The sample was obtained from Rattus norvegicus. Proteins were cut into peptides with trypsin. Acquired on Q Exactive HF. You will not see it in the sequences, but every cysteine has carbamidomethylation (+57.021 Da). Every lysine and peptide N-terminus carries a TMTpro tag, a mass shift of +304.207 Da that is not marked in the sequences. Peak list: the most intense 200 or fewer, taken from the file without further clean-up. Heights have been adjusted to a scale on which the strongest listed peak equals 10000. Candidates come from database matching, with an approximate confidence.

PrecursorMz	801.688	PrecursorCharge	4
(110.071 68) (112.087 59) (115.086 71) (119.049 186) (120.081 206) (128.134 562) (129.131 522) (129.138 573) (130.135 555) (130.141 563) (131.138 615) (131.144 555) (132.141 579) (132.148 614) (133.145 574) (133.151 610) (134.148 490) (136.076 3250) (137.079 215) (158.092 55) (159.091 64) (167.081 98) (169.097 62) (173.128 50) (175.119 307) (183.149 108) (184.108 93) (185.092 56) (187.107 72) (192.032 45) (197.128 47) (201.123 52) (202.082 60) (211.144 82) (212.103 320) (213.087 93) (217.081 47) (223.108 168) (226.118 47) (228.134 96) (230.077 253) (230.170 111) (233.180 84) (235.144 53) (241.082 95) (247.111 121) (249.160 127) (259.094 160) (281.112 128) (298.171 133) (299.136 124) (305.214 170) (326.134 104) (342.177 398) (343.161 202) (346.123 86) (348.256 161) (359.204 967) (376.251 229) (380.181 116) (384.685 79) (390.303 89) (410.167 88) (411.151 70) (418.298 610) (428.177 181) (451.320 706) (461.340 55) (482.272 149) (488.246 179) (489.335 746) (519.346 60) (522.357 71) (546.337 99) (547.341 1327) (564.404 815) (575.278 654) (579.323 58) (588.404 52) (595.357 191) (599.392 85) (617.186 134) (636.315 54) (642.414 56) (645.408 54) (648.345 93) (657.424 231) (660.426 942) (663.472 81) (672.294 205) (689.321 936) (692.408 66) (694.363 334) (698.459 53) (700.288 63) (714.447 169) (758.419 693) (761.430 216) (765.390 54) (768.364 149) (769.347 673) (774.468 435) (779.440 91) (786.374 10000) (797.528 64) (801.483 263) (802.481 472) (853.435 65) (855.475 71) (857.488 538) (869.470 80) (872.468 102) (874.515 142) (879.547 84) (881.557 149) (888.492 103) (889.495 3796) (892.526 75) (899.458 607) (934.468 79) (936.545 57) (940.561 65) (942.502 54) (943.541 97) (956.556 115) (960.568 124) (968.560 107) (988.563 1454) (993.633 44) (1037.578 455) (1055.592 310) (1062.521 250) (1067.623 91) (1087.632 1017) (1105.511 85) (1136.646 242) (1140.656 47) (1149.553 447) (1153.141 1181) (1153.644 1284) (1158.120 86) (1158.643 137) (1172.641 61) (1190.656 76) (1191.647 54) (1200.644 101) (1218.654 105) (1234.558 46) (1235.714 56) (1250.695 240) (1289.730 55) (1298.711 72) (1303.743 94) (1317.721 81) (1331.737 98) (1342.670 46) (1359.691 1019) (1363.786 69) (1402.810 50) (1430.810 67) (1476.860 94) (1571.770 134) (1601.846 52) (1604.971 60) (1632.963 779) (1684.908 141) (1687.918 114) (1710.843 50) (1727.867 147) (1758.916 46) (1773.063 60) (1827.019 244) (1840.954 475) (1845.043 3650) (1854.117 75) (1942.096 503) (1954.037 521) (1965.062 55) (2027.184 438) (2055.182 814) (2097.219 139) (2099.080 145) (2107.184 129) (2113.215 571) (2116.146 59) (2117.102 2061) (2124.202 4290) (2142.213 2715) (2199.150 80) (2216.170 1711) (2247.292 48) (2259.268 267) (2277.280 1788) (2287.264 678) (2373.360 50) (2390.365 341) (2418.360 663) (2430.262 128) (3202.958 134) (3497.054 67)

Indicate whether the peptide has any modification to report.
No reportable modification.

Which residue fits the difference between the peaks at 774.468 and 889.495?
The spacing comes out at 115.027. That corresponds to aspartate (D), residue mass 115.027.

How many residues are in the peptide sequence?
It has 25 residues.

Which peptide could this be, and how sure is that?
LELNDVVYLIRPDPLSYLPNSEPSR
Probability: 99%

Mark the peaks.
[(112.087, "R-NH3 immonium"), (128.134, "reporter ion"), (129.131, "reporter ion"), (129.138, "reporter ion"), (130.135, "reporter ion"), (130.141, "reporter ion"), (131.138, "reporter ion"), (131.144, "reporter ion"), (132.141, "reporter ion"), (132.148, "reporter ion"), (133.145, "reporter ion"), (133.151, "reporter ion"), (134.148, "reporter ion"), (136.076, "Y immonium"), (137.079, "Y immonium iso1"), (158.092, "y(1)-NH3+"), (167.081, "internal PS-H2O"), (173.128, "internal LS-CO"), (175.119, "y(1)+"), (183.149, "internal PL-CO"), (184.108, "internal PN-CO"), (185.092, "internal PS"), (201.123, "internal LS"), (202.082, "internal NS"), (211.144, "internal PL"), (212.103, "internal PN"), (213.087, "internal PD"), (217.081, "internal SE"), (228.134, "internal LN"), (230.077, "internal ND"), (299.136, "internal PNS"), (305.214, "whole tag"), (342.177, "y(3)-NH3+"), (343.161, "internal LND"), (359.204, "y(3)+"), (384.685, "y(7)-H2O++"), (390.303, "a(1)+"), (418.298, "b(1)+"), (428.177, "internal PNSE"), (482.272, "internal IRPD"), (488.246, "y(4)+"), (519.346, "a(2)+"), (546.337, "internal YLIR"), (547.341, "b(2)+"), (575.278, "y(5)+"), (642.414, "b(3)-H2O+"), (660.426, "b(3)+"), (672.294, "y(6)-NH3+"), (689.321, "y(6)+"), (768.364, "y(7)-H2O+"), (769.347, "y(7)-NH3+"), (774.468, "b(4)+"), (786.374, "y(7)+"), (872.468, "b(5)-NH3+"), (889.495, "b(5)+"), (899.458, "y(8)+"), (960.568, "a(6)+"), (988.563, "b(6)+"), (1062.521, "y(9)+"), (1087.632, "b(7)+"), (1149.553, "y(10)+"), (1153.141, "b(17)++"), (1153.644, "b(17)++ iso1"), (1158.120, "y(20)++"), (1250.695, "b(8)+"), (1342.670, "y(12)-NH3+"), (1359.691, "y(12)+"), (1363.786, "b(9)+"), (1476.860, "b(10)+"), (1571.770, "y(14)+"), (1604.971, "a(11)+"), (1632.963, "b(11)+"), (1710.843, "y(15)-NH3+"), (1727.867, "y(15)+"), (1827.019, "b(13)-H2O+"), (1840.954, "y(16)+"), (1845.043, "b(13)+"), (1942.096, "b(14)+"), (1954.037, "y(17)+"), (2027.184, "a(15)+"), (2055.182, "b(15)+"), (2099.080, "y(18)-H2O+"), (2117.102, "y(18)+"), (2124.202, "b(16)-H2O+"), (2142.213, "b(16)+"), (2199.150, "y(19)-NH3+"), (2216.170, "y(19)+"), (2287.264, "b(17)-H2O+"), (2390.365, "a(18)+"), (2418.360, "b(18)+"), (2430.262, "y(21)+")]

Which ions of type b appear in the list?
b1, b2, b3, b4, b5, b6, b7, b8, b9, b10, b11, b13, b14, b15, b16, b17 and b18.

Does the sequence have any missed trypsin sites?
No missed sites.

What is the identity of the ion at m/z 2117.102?
That peak, m/z 2117.102, is y(18)+: the last 18 residues (YLIRPDPLSYLPNSEPSR), charge 1+.

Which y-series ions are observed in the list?
y1, y3, y4, y5, y6, y7, y8, y9, y10, y12, y14, y15, y16, y17, y18, y19, y20 and y21.